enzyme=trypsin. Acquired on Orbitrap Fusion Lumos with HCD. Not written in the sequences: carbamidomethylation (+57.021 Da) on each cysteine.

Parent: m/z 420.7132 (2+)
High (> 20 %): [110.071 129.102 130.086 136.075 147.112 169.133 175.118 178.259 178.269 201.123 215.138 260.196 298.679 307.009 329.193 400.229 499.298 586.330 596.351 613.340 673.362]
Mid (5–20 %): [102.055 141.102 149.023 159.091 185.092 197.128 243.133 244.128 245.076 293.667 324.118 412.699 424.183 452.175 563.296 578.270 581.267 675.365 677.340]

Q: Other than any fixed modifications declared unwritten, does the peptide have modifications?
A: No, none.

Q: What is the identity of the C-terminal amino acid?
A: The residue is arginine (R).

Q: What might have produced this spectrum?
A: EDPVAPGR
Conf.: 99%

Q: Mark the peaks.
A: a1 102.055, y1 175.118, b2 245.076, y6++ 298.679, b3-H2O 324.118, y3 329.193, y4 400.229, y5 499.298, y6 596.351

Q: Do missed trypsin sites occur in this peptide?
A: No, none.

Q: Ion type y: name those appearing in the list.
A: y1, y3, y4, y5 and y6.

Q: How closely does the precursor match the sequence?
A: The calculated m/z equals 420.7141; accordingly, the error equals -2.2 ppm.

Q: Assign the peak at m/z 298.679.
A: The annotation at m/z 298.679 is y6++, which stands for the last 6 residues (PVAPGR), charge 2+.